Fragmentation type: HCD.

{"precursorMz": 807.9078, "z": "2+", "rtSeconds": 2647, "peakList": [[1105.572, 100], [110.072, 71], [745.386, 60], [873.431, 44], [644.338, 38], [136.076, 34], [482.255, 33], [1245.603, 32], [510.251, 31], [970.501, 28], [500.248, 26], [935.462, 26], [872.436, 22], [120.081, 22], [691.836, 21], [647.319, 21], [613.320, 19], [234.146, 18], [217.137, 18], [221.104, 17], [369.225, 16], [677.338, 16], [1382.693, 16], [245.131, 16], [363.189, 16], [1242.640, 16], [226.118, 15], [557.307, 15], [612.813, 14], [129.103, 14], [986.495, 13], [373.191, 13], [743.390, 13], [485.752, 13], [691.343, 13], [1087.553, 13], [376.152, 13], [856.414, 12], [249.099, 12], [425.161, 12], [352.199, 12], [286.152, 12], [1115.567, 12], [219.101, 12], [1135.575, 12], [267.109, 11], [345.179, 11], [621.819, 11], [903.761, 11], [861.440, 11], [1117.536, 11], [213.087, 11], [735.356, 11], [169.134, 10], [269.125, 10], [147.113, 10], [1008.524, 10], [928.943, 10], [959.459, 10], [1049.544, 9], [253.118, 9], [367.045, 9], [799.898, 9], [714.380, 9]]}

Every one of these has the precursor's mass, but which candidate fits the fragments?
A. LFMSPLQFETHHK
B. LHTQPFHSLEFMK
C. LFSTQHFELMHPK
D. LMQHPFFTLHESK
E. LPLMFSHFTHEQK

Choice D (LMQHPFFTLHESK).

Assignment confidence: 99%
Fragment matches: 110.07 [H immonium] | 120.08 [F immonium] | 129.10 [y1-H2O] | 147.11 [y1] | 217.14 [a2] | 234.15 [y2] | 245.13 [b2] | 249.10 [HE-H2O internal] | 267.11 [HE internal] | 345.18 [y3-H2O] | 352.20 [TLH internal] | 363.19 [y3] | 373.19 [b3] | 482.26 [a4] | 500.25 [y4] | 510.25 [b4] | 612.81 [y10-H2O^2+] | 613.32 [y10-H2O^2+ isotope] | 621.82 [y10^2+] | 677.34 [y11-NH3^2+] | 691.34 [b11^2+] | 714.38 [y6] | 743.39 [PFFTLH internal] | 861.44 [y7] | 1008.52 [y8] | 1087.55 [y9-H2O] | 1105.57 [y9] | 1115.57 [b9] | 1242.64 [y10]